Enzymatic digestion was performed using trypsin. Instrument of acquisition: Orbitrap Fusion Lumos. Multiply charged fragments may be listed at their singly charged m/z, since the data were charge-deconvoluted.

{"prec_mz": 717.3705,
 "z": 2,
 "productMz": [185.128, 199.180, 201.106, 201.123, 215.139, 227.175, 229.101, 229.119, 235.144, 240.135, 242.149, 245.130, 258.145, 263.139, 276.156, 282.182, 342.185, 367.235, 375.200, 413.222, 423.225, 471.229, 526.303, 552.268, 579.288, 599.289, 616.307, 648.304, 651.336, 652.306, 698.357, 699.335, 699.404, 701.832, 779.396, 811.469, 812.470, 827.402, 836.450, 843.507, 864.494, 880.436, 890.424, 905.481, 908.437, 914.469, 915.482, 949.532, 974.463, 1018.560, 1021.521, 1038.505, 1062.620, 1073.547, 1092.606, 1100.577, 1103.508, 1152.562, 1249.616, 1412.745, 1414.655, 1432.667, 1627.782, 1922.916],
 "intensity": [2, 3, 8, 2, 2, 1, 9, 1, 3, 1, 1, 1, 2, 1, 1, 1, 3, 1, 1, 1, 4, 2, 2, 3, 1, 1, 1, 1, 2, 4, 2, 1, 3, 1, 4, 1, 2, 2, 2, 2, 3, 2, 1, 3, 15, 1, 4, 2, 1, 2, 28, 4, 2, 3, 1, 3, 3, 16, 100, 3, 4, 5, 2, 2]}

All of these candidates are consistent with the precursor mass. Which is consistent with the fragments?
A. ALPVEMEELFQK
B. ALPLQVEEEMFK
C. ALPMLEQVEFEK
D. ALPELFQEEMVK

C, i.e. ALPMLEQVEFEK.

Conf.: very strong, 99%
Fragment matches: b2 = 185.128 | internal PM-CO = 201.106 | internal VE-CO = 201.123 | internal PM = 229.101 | internal VE = 229.119 | internal ML = 245.130 | y2-H2O = 258.145 | y2 = 276.156 | b3 = 282.182 | internal LPM = 342.185 | b4 = 413.222 | y3 = 423.225 | internal PMLE = 471.229 | b5 = 526.303 | y4 = 552.268 | internal PMLEQ = 599.289 | y10-H2O 2+ = 616.307 | y5 = 651.336 | internal PMLEQV = 698.357 | y6 = 779.396 | y7-H2O = 890.424 | y7 = 908.437 | y8 = 1021.521 | y9 = 1152.562 | y10 = 1249.616